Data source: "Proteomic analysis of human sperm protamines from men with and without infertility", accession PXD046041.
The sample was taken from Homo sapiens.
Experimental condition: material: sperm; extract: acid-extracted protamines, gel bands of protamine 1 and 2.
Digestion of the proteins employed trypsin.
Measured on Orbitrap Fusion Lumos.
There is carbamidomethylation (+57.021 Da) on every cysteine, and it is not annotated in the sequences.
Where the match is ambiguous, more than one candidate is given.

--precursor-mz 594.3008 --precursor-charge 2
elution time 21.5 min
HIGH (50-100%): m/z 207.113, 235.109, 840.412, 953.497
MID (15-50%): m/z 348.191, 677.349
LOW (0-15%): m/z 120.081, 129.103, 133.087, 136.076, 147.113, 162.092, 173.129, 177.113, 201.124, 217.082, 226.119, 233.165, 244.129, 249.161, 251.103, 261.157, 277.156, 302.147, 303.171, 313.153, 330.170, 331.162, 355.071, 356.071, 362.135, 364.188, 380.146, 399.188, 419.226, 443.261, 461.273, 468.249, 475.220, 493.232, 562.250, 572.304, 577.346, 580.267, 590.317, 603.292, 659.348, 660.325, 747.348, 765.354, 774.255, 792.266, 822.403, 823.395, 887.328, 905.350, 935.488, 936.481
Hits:
1. SFLYSELSNK: firm
Mods: none; Formula: C54H82N12O18; Explained intensity: 90%; Backbone bonds with an ion: 8 of 9; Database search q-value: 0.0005; From protein: A-kinase anchor protein 4 (AKAP4, Q5JQC9); Protein positions: 300-309; Precursor neutral mass: 1186.587 Da; Order taken from the database: S1-F2
Ions assigned: y(1) = 147.11 | y(2) = 261.16 | y(4) = 461.27 | y(5) = 590.32 | y(6) = 677.35 | y(8) = 953.50 | b(2) = 235.11 | b(3) = 348.19 | b(7) = 840.41 | y(1)-H2O = 129.10 | y(2)-NH3 = 244.13 | y(3)-NH3 = 331.16 | y(4)-H2O = 443.26 | y(5)-H2O = 572.30 | y(6)-NH3 = 660.33 | y(6)-H2O++ = 330.17 | y(8)-H2O = 935.49 | y(8)-H2O++ = 468.25 | b(7)-H2O = 822.40 | a(2) = 207.11 | internal LS-CO = 173.13 | internal LS = 201.12 | internal SE = 217.08 | internal LY-CO = 249.16 | internal YS = 251.10 | internal LY = 277.16 | internal YSE-H2O = 362.14 | internal LYS = 364.19 | internal YSE = 380.15 | internal LYSE = 493.23 | imm(F) = 120.08 | imm(Y) = 136.08